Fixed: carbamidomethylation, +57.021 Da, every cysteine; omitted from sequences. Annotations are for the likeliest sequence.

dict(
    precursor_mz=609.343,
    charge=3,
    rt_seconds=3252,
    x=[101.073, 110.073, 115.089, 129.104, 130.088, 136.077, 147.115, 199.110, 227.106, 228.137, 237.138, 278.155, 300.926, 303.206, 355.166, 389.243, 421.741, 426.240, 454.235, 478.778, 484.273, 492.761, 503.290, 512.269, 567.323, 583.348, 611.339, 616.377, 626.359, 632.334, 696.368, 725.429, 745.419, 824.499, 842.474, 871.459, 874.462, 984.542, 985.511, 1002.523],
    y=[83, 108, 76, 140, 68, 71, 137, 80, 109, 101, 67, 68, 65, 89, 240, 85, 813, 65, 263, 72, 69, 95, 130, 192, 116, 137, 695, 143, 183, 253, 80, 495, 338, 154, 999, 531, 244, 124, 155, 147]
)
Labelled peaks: 147.115 -> y1 +K, 303.206 -> y3 +GV, 503.290 -> y5 +AE, 632.334 -> y6 +E, 745.419 -> y7 +I, 874.462 -> y8 +E, 1002.523 -> y9 +Q, 626.359 -> b6, 725.429 -> b7 +V, 824.499 -> b8 +V, 129.104 -> y1-H2O, 130.088 -> y1-NH3, 492.761 -> y9-H2O^2+, 101.073 -> Q immonium
Assignment: KPIADTVVQEIEAEGVK - secure, 99%
PTMs: none; Monoisotopic mass: 1824.9833 Da; Bond coverage: 9 of 16; Protein's organism: Carnobacterium divergens

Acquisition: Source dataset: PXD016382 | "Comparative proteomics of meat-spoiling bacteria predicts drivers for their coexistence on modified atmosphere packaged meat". Sample details: material: bacterial cells; medium: meat simulation medium; time: exponential growth phase. Protease used: trypsin. Note that the data were acquired on Q Exactive HF-X with HCD fragmentation.